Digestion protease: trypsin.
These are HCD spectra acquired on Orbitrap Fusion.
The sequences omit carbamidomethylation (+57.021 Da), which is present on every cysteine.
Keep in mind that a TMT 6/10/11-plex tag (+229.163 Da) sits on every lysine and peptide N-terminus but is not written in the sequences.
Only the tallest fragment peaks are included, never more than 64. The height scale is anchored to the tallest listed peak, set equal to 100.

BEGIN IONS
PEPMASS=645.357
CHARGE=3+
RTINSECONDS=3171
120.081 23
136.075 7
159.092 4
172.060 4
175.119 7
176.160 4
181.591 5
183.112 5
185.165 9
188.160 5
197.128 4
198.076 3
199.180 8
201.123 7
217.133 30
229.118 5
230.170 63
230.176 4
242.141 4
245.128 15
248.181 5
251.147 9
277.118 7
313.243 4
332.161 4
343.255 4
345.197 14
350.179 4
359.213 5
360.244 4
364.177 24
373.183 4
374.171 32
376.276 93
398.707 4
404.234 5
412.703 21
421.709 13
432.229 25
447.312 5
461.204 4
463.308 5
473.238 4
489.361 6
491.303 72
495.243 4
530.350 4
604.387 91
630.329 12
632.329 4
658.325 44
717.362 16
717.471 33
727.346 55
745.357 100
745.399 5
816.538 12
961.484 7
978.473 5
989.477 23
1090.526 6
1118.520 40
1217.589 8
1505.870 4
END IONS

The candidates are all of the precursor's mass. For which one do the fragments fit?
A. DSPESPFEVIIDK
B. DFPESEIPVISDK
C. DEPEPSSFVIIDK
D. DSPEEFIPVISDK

Option A, DSPESPFEVIIDK.

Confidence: 99%
Matched peaks:
mz,ion
120.081,imm F
201.123,int EV-CO
217.133,int PF-CO
229.118,int EV
230.170,cleaved tag
245.128,int PF
277.118,int FE
332.161,int SPF
345.197,b1
374.171,int PFE
376.276,y1
404.234,a2
432.229,b2
461.204,int ESPF
473.238,int PFEV
491.303,y2
604.387,y3
630.329,a4
658.325,b4
717.362,a5
717.471,y4
727.346,b5-H2O
745.357,b5
816.538,y5
961.484,a7
989.477,b7
1090.526,a8
1118.520,b8
1217.589,b9